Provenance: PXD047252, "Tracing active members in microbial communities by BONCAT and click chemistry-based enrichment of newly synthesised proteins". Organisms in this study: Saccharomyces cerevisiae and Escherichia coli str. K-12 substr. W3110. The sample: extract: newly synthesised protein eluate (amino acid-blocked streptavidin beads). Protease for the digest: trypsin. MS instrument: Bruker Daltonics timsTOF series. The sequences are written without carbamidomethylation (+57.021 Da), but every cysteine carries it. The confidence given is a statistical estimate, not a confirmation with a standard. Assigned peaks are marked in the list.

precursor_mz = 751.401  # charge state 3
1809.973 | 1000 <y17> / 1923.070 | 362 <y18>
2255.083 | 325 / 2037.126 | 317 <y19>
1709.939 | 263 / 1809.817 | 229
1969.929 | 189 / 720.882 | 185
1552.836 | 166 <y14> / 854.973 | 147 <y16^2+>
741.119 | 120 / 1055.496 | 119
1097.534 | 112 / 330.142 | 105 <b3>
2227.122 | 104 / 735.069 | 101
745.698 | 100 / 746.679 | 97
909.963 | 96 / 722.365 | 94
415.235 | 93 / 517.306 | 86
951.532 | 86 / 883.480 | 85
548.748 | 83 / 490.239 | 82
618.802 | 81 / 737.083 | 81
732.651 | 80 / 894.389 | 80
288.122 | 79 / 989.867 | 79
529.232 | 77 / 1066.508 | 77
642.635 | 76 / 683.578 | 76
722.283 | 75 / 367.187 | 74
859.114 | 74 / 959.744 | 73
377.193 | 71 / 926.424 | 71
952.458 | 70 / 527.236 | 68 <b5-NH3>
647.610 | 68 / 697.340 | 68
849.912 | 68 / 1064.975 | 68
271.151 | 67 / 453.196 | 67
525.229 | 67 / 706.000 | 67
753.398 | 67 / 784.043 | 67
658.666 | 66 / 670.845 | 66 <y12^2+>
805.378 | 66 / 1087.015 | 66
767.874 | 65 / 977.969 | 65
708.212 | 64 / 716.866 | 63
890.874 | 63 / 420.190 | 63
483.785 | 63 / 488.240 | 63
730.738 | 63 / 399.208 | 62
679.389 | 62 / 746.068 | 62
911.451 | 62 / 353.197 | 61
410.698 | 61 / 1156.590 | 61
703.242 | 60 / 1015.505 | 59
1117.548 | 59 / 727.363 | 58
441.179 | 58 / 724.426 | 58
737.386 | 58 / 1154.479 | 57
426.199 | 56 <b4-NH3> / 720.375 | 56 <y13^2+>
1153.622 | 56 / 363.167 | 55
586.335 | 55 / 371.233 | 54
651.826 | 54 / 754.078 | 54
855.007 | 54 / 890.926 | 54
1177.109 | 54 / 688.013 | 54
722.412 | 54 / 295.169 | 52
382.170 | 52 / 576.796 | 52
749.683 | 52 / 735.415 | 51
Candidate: NTNITGVIVNKLNAPVDEQGR
Reliability: very likely
Could also be: none close
Modifications: none; Formula: C95H162N30O33; Intensity explained: 25%; Protein's organism: Escherichia coli; Measured neutral mass: 2251.181 Da